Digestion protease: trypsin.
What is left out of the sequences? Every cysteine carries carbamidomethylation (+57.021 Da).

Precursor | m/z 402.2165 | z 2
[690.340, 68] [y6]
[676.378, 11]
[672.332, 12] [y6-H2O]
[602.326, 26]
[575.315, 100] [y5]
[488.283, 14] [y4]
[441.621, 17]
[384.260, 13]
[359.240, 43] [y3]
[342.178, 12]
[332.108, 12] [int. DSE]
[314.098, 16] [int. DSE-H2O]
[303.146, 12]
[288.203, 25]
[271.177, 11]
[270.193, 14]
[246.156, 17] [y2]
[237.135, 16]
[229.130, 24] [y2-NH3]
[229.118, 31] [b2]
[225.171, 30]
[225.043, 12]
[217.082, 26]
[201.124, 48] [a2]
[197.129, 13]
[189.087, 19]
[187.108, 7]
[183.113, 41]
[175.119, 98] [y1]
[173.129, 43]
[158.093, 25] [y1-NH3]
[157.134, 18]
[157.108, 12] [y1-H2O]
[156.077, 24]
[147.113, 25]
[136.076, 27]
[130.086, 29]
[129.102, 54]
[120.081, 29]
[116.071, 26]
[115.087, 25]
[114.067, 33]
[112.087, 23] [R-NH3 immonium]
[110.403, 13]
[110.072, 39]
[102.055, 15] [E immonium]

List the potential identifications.
LDSEIAR
Estimated confidence: secure
Also possible: none

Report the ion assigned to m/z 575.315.
m/z 575.315 represents y5, namely the last 5 residues (SEIAR), charge 1+.

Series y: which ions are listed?
y1, y2, y3, y4, y5 and y6.

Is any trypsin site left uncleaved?
None were missed.